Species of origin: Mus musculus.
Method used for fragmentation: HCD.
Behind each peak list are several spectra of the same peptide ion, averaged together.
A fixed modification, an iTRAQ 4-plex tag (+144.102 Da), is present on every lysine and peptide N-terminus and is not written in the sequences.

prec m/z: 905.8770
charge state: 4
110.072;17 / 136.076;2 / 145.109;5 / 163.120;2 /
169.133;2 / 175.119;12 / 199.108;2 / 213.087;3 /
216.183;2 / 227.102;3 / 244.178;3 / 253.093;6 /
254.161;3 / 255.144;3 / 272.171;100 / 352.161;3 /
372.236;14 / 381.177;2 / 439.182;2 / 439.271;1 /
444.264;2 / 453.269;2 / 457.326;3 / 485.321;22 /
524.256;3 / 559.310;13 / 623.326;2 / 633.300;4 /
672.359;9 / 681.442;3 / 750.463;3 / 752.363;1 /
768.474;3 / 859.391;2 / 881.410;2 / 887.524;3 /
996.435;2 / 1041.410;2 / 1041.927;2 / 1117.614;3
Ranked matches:
  VQIPVSHPDPEPVS(+79.97)DNEDDS(+79.97)YDEEVHDPR [0.65]
  VQIPVSHPDPEPVS(+79.97)DNEDDSY(+79.97)DEEVHDPR [0.20]
  VQIPVSHPDPEPVSDNEDDS(+79.97)Y(+79.97)DEEVHDPR [0.15]
Localization is not certain.
Protein match: Tight junction protein 1 (Tjp1, P39447)
Position in protein: 112-140
Fragment annotation (best match): 272.17 -> y2, 485.32 -> b3, 110.07 -> immonium H, 372.24 -> b2, 559.31 -> b9++, 175.12 -> y1, 672.36 -> b11++, 253.09 -> HD internal, 145.11 -> cleaved tag, 633.30 -> PVSHPD internal, 255.14 -> y2-NH3, 244.18 -> b1, 1117.61 -> b9, 681.44 -> b5, 750.46 -> b6-H2O, 227.10 -> PE internal, 768.47 -> b6, 352.16 -> VHD internal, 213.09 -> PD internal, 457.33 -> a3, 524.26 -> y4, 887.52 -> b7-H2O, 254.16 -> y2-H2O, 136.08 -> immonium Y, 623.33 -> y5, 216.18 -> a1, 439.18 -> PDPE internal, 881.41 -> y7, 996.44 -> y8, 453.27 -> b7++, 444.26 -> b7-H2O++, 199.11 -> PE-CO internal, 752.36 -> y6